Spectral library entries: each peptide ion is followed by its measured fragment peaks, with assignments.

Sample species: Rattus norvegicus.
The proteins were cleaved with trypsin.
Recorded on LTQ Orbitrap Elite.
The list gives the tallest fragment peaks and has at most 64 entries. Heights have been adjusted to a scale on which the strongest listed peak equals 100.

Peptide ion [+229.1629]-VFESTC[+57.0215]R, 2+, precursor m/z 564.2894
102.055 3 imm. E
110.071 5
112.087 4 imm. R-NH3
116.071 3
120.081 2 imm. F
133.043 9 imm. C(cam)
136.076 4
157.109 2 y1-H2O
158.093 6 y1-NH3
173.149 4
175.119 22 y1
176.160 3
186.153 2
188.159 4
230.170 49 cleaved tag
262.085 2
277.118 2
288.202 5
301.244 11 a1
315.259 9
318.123 8 y2-NH3
329.239 10 b1
335.150 3 y2
343.254 9
344.712 3
376.276 7
393.239 5
419.172 2 y3-NH3
429.087 3
444.289 100
444.312 8
445.630 33
459.314 2
473.329 2
476.307 5 b2
499.303 6
500.315 9
518.784 3
519.286 3
523.229 10 y4
532.315 6
542.276 2
555.286 2 p-H2O(2+)
577.356 4 a3
605.349 11 b3
652.273 2 y5
664.388 2 a4
674.370 4 b4-H2O
688.419 4
692.382 9 b4
765.435 4 a5
775.416 4 b5-H2O
782.314 2 y6-NH3
785.472 15
793.426 5 b5
799.339 13 y6
898.404 4
952.427 2
953.418 3
954.442 2
955.438 2
969.446 11
970.446 16
972.453 19
Confidence in the match: 99%

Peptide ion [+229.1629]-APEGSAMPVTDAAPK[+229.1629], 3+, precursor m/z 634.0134
104.053 4 imm. M
110.071 5
136.076 7
169.134 9
173.149 6
175.119 7
175.156 5
176.160 5
188.159 5
230.170 100 cleaved tag
248.181 6
257.125 4
273.212 12 a1
301.208 24 b1
301.244 10
329.239 12
330.271 4
376.276 53 y1
386.261 13
388.240 4
400.278 6
406.758 9
413.203 6 internal-PVTD
416.235 9
423.815 5
429.091 4
429.302 14
447.312 8
448.277 6
457.297 30
473.329 30 y2
489.362 5
505.321 8
513.362 4
515.306 5
586.344 5
601.841 8
602.364 5
616.356 5
641.422 4
652.389 7
671.362 5 b5
715.455 11
742.395 19 b6
753.437 6
777.418 6
812.508 38
818.503 5
831.489 5
845.451 4
871.512 7
873.433 17 b7
921.446 4
940.568 12
965.565 10
966.581 5
1036.603 7
1039.647 6
1107.649 14
1108.648 23
1109.633 23
1110.668 27
1112.638 14
1113.707 12
Confidence in the match: 99%